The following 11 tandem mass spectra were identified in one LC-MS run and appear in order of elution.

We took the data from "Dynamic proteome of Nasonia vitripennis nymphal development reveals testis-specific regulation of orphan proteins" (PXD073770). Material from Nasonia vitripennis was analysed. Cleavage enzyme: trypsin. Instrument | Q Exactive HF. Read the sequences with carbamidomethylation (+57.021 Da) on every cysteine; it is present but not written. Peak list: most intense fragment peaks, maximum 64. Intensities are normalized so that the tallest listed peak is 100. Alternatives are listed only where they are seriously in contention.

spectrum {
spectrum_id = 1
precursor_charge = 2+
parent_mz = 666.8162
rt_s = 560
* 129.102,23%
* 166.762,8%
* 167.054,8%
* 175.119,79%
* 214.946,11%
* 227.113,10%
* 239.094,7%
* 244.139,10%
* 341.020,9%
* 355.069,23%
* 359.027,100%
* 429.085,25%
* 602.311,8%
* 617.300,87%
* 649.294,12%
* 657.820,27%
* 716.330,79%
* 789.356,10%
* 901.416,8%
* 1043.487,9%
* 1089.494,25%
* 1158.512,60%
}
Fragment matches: 175.119 = y1; 227.113 = b2-NH3; 244.139 = b2; 617.300 = y7; 657.820 = parent-H2O++; 716.330 = b8; 789.356 = y9; 901.416 = b11; 1043.487 = b13; 1089.494 = y13; 1158.512 = b14
Candidates:
- SRGGSVGDAGGAADR [probable]
Calculated monoisotopic mass: 1331.6178 Da
Mass error: +0.0 ppm
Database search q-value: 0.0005

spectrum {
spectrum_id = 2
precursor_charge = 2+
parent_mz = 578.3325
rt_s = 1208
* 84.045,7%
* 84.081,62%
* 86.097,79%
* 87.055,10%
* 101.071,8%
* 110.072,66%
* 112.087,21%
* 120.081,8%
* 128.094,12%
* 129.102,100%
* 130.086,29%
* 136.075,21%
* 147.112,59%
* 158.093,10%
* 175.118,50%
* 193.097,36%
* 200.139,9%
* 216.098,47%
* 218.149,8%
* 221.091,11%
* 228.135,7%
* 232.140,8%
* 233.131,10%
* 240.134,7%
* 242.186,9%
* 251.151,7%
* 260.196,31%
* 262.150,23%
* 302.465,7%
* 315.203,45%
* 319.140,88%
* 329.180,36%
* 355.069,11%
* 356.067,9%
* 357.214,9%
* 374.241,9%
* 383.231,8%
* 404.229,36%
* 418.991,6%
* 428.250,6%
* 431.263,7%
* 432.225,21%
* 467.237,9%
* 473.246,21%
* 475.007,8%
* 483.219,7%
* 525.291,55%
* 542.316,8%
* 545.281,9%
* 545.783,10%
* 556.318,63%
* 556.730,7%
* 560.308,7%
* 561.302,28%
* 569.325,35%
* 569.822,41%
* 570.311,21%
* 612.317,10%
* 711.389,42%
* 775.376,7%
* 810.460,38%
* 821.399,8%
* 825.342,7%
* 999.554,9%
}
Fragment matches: 86.097 = Imm-L/I; 87.055 = Imm-N; 112.087 = Imm-R-NH3; 158.093 = y1-NH3; 175.118 = y1; 216.098 = b2; 262.150 = y2; 329.180 = b3; 428.250 = b4; 473.246 = y4; 569.325 = parent-H2O++; 569.822 = parent-NH3++; 612.317 = y5-NH3; 711.389 = y6-NH3; 810.460 = y7-NH3
Candidates:
- TNLVVRPNSR [secure]
Calculated monoisotopic mass: 1154.6520 Da
Mass error: -1.3 ppm
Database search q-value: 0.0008

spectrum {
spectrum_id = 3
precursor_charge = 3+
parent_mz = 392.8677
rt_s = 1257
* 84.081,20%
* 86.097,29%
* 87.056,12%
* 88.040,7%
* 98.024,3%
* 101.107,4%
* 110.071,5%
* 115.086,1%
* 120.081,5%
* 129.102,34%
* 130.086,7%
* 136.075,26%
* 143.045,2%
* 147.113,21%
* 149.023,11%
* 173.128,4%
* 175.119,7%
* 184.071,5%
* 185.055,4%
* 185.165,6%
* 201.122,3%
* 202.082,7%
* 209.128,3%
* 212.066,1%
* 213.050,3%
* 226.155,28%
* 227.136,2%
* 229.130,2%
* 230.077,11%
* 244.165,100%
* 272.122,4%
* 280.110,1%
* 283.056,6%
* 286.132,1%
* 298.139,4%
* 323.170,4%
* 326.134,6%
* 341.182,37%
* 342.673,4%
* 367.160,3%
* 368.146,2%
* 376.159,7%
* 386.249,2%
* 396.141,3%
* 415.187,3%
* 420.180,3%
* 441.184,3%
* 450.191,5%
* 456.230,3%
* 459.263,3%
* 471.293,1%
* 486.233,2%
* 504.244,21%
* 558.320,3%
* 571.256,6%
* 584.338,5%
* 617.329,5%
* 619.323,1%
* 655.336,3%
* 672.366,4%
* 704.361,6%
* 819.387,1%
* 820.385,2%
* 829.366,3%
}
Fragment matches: 84.081 = Imm-K-NH3; 86.097 = Imm-L/I; 87.056 = a1; 88.040 = Imm-D; 101.107 = Imm-K; 129.102 = y1-H2O; 130.086 = y1-NH3; 136.075 = Imm-Y; 147.113 = y1; 173.128 = internal-SL-CO; 201.122 = internal-SL; 202.082 = a2; 212.066 = b2-H2O; 213.050 = b2-NH3; 226.155 = y2-H2O; 227.136 = y2-NH3; 230.077 = b2; 244.165 = y2; 341.182 = y3-H2O; 504.244 = internal-YPKD; 584.338 = y5
Candidates:
- NDSLYPKDPK [probable]
Calculated monoisotopic mass: 1175.5823 Da
Mass error: -0.8 ppm
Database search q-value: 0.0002

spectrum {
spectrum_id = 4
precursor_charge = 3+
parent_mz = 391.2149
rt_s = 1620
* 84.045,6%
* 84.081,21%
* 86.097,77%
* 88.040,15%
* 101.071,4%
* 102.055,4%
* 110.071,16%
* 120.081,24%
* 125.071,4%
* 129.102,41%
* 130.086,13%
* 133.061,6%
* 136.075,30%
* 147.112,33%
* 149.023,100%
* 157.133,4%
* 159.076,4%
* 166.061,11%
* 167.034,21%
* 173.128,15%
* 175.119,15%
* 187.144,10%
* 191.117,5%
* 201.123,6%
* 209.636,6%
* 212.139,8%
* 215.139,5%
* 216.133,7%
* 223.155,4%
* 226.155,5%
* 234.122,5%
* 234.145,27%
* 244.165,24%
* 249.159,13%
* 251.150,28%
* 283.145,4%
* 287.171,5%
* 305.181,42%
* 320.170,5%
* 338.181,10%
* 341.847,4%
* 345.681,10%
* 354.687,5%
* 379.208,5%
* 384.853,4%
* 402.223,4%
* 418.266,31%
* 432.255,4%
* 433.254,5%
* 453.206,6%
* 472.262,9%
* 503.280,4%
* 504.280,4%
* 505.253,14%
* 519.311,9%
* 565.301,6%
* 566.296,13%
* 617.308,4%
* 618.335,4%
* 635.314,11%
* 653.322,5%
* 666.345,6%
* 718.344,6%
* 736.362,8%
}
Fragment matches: 84.081 = Imm-K-NH3; 86.097 = Imm-L/I; 88.040 = Imm-D; 110.071 = Imm-H; 129.102 = y1-H2O; 130.086 = y1-NH3; 147.112 = y1; 159.076 = internal-AS; 187.144 = internal-TL-CO; 201.123 = y4-NH3++; 209.636 = y4++; 215.139 = internal-TL; 216.133 = y2-H2O; 223.155 = a2; 234.145 = y2; 251.150 = b2; 287.171 = y3-H2O; 305.181 = y3; 320.170 = b3-H2O; 338.181 = b3; 418.266 = y4; 433.254 = b4-H2O; 453.206 = internal-HSLD; 519.311 = y5; 566.296 = b5; 635.314 = b6-H2O; 653.322 = b6; 736.362 = b7-H2O
Candidates:
- IHSLDSTLASK [secure]
Calculated monoisotopic mass: 1170.6245 Da
Mass error: -1.3 ppm
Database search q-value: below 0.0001

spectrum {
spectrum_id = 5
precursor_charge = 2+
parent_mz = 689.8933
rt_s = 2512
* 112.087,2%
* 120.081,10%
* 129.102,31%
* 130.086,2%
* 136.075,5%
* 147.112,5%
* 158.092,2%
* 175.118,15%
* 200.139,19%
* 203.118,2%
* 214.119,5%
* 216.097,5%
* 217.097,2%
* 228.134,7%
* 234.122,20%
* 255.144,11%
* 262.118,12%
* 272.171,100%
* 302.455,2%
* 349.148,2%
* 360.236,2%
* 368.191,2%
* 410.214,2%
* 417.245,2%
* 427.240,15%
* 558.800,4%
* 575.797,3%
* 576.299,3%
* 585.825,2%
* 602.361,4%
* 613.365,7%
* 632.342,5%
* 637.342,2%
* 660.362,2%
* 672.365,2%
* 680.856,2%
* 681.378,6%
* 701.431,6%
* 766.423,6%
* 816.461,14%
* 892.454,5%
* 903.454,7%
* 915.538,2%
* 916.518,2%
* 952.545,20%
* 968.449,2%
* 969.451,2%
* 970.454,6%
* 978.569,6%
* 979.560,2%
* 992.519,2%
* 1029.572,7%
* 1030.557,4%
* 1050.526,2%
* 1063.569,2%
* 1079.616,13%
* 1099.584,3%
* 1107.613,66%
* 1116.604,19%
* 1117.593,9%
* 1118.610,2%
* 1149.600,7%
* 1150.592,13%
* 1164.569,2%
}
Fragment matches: 112.087 = Imm-R-NH3; 158.092 = y1-NH3; 175.118 = y1; 214.119 = b2; 255.144 = y2-NH3; 272.171 = y2; 410.214 = b4-NH3; 427.240 = b4; 613.365 = y5; 681.378 = parent-NH3++; 766.423 = b7; 952.545 = y8; 978.569 = b9; 1079.616 = a10; 1107.613 = b10
Candidates:
- VNGRPLELVEPR [secure]
Calculated monoisotopic mass: 1377.7728 Da
Mass error: -0.6 ppm
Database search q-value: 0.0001
Looks chimeric with: NFSNVDVELGKR, charge 2, m/z 689.36; its peaks: 262.118 = b2; 349.148 = b3; 360.236 = y3; 602.361 = y5; 701.431 = y6; 816.461 = y7; 1029.572 = y9; 1116.604 = y10

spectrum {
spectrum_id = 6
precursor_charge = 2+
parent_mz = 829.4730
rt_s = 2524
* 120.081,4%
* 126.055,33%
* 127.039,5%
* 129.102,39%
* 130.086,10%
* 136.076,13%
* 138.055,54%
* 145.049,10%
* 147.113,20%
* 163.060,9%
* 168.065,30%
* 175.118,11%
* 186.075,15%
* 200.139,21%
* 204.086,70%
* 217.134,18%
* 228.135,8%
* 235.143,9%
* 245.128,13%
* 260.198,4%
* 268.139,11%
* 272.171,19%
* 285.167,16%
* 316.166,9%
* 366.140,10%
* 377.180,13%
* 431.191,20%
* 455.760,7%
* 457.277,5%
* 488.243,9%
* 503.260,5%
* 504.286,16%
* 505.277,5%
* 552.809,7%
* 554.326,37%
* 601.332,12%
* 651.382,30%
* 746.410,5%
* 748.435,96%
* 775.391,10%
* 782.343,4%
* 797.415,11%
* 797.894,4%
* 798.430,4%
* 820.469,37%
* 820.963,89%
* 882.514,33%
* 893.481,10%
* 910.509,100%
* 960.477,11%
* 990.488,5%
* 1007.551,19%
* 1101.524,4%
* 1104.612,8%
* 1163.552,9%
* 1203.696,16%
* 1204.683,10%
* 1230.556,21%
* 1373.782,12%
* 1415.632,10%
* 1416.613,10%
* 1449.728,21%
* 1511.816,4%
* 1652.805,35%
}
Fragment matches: 129.102 = y1-H2O; 130.086 = y1-NH3; 147.113 = y1; 228.135 = internal-GIG; 268.139 = b2-NH3; 285.167 = b2; 455.760 = b9++; 457.277 = y5; 503.260 = internal-PPPPGG; 504.286 = b10++; 505.277 = internal-PPPGGV; 552.809 = b11++; 554.326 = y6; 601.332 = b12++; 651.382 = y7; 748.435 = y8; 797.415 = b8; 820.469 = parent-H2O++; 820.963 = parent-NH3++; 882.514 = a9; 893.481 = b9-NH3; 910.509 = b9; 1007.551 = b10; 1104.612 = b11; 1373.782 = y15; 1511.816 = b16
Candidates:
- QRPSTGIGLPPPPGGVK [probable]
Calculated monoisotopic mass: 1656.9311 Da
Mass error: +0.2 ppm
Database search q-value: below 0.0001

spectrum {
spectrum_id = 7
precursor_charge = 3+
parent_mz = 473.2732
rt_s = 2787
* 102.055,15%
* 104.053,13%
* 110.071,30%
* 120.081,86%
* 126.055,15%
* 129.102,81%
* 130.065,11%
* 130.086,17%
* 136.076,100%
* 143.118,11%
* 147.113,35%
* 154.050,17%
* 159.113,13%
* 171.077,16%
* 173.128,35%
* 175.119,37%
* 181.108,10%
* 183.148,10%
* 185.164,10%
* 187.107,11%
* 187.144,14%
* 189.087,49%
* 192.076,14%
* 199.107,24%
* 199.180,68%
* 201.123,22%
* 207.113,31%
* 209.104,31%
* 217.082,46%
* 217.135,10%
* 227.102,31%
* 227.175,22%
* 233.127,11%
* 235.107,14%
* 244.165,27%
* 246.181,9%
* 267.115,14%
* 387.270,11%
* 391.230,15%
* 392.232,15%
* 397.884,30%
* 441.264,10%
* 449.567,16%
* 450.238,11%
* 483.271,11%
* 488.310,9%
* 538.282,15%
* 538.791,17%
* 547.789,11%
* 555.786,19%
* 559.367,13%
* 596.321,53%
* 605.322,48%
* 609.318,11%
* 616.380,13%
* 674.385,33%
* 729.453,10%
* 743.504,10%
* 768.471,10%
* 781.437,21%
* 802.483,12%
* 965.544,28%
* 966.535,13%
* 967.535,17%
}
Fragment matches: 102.055 = Imm-E; 136.076 = Imm-Y; 175.119 = y1; 199.180 = a2; 227.175 = b2; 387.270 = y3; 397.884 = y10+++; 483.271 = y8++; 488.310 = y4; 538.791 = y9-H2O++; 547.789 = y9++; 596.321 = y10++; 674.385 = y6; 802.483 = y7; 965.544 = y8
Candidates:
- LLPEYKDATIVR [secure]
Calculated monoisotopic mass: 1416.7977 Da
Mass error: +0.1 ppm
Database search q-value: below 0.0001

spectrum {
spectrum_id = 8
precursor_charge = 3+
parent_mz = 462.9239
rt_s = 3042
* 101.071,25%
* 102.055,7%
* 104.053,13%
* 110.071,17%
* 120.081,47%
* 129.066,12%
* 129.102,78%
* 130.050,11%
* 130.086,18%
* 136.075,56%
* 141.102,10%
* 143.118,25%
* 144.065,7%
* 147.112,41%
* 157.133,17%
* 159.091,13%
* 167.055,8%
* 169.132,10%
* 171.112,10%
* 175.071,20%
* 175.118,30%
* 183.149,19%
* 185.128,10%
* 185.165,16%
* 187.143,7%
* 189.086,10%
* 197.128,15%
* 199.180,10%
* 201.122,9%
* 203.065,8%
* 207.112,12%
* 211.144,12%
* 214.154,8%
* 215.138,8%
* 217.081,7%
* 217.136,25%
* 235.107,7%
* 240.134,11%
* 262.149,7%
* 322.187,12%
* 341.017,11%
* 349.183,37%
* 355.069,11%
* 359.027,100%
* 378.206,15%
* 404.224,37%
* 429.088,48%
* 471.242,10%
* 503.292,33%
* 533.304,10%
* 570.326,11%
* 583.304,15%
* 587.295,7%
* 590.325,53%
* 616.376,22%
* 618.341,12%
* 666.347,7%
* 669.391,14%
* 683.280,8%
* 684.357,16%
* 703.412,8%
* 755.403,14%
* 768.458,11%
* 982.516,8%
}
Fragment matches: 102.055 = Imm-E; 175.118 = y1; 189.086 = a2; 217.081 = b2; 262.149 = y2; 349.183 = y3; 533.304 = y5; 590.325 = y6; 666.347 = b6-H2O; 684.357 = b6; 703.412 = y7
Candidates:
- DTEKPLLGALSSR [secure]
Calculated monoisotopic mass: 1385.7514 Da
Mass error: -1.1 ppm
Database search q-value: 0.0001
Looks chimeric with: VKLNDVVIVSAAR, charge 3, m/z 461.95; its peaks: 404.224 = y4; 503.292 = y5; 570.326 = b5; 616.376 = y6; 669.391 = b6; 768.458 = b7

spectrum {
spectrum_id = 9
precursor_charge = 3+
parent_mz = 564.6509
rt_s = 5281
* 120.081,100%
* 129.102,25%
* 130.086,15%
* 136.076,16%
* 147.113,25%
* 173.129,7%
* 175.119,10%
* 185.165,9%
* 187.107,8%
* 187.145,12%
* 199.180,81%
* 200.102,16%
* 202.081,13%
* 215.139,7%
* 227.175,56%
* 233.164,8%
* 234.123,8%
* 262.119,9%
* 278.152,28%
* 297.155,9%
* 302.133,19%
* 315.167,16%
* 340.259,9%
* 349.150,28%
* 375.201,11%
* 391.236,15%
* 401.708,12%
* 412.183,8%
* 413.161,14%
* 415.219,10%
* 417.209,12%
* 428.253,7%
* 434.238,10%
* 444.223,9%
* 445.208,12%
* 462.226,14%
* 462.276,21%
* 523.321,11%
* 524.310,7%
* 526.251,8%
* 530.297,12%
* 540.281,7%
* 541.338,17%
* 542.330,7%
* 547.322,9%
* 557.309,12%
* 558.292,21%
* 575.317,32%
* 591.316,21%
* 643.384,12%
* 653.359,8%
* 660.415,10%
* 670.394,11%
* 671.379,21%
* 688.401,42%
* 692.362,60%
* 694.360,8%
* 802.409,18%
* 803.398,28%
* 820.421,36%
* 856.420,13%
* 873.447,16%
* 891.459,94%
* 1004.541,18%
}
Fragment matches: 120.081 = Imm-F; 129.102 = y1-H2O; 130.086 = y1-NH3; 147.113 = y1; 199.180 = a2; 200.102 = internal-AQ; 202.081 = internal-SN; 227.175 = b2; 234.123 = internal-NF-CO; 262.119 = internal-NF; 278.152 = y2; 297.155 = internal-LSN-H2O; 302.133 = internal-TEA; 315.167 = internal-LSN; 340.259 = b3; 349.150 = internal-SNF; 375.201 = internal-NFL; 391.236 = y3; 401.708 = y7-H2O++; 415.219 = internal-TEAL; 428.253 = internal-LLSN; 445.208 = internal-EALM; 462.276 = y4; 523.321 = b5-H2O; 524.310 = b5-NH3; 541.338 = b5; 591.316 = y5; 670.394 = b6-H2O; 671.379 = b6-NH3; 688.401 = b6; 692.362 = y6; 802.409 = y7-H2O; 803.398 = y7-NH3; 820.421 = y7; 873.447 = y8-H2O; 891.459 = y8; 1004.541 = y9
Candidates:
- ILLSNFLAQTEALMK [secure]
Calculated monoisotopic mass: 1690.9328 Da
Mass error: -1.1 ppm
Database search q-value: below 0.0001

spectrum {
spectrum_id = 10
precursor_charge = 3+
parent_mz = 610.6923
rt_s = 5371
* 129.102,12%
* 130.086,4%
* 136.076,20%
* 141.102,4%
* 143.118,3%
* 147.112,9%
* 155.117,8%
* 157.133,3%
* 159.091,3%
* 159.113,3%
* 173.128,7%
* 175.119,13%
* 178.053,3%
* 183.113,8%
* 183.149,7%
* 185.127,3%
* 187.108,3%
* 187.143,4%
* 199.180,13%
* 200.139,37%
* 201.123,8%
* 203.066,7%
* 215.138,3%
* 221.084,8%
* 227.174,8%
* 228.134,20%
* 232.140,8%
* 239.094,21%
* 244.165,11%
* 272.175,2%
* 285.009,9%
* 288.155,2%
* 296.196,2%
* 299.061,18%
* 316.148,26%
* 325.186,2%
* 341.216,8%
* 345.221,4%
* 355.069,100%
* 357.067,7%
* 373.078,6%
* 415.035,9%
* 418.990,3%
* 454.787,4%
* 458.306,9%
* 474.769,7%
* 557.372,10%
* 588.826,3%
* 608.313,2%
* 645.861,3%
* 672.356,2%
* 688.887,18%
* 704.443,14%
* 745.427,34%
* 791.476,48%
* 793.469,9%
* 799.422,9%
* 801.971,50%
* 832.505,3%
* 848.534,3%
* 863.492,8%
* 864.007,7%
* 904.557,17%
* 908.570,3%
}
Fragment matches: 175.119 = y1; 200.139 = a2; 228.134 = b2; 341.216 = b3; 474.769 = y8++; 588.826 = y10++; 608.313 = y5; 688.887 = y12++; 745.427 = y13++; 793.469 = y14-NH3++; 801.971 = y14++
Candidates:
- NIIISLIDRLAAFSQR [probable]
Calculated monoisotopic mass: 1829.0523 Da
Mass error: +1.5 ppm
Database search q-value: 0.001

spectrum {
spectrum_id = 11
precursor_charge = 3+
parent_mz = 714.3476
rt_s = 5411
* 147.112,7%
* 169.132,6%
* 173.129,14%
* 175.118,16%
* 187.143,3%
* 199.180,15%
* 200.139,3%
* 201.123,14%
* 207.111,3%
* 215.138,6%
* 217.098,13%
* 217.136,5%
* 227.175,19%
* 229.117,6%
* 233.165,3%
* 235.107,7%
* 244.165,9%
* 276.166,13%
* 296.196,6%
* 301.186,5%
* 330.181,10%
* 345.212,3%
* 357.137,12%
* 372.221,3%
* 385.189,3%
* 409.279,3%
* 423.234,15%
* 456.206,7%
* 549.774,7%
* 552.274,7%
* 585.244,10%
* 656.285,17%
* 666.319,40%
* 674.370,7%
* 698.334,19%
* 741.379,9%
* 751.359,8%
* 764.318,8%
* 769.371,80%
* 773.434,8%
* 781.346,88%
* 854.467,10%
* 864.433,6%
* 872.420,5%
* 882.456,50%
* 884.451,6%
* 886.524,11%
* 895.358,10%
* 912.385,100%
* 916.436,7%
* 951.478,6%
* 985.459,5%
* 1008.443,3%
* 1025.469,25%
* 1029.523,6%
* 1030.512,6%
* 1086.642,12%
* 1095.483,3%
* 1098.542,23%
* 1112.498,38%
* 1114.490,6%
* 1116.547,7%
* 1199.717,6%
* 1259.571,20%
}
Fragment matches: 173.129 = internal-SL-CO; 175.118 = y1; 201.123 = internal-SL; 207.111 = internal-FS-CO; 217.098 = internal-FS-H2O; 229.117 = internal-VE; 235.107 = internal-FS; 276.166 = y2; 357.137 = internal-PSGD; 423.234 = y3; 456.206 = internal-PSGDV; 552.274 = y4; 666.319 = y5; 698.334 = b7; 741.379 = a8; 751.359 = b8-H2O; 764.318 = y6-NH3; 769.371 = b8; 781.346 = y6; 882.456 = b9; 895.358 = y7-NH3; 912.385 = y7; 1008.443 = y8-NH3; 1025.469 = y8; 1029.523 = b10; 1095.483 = y9-NH3; 1098.542 = b11-H2O; 1112.498 = y9; 1116.547 = b11; 1259.571 = y10
Candidates:
- LPSGDVEAIFSLMDNEFTR [secure]
Calculated monoisotopic mass: 2140.0147 Da
Mass error: +2.9 ppm
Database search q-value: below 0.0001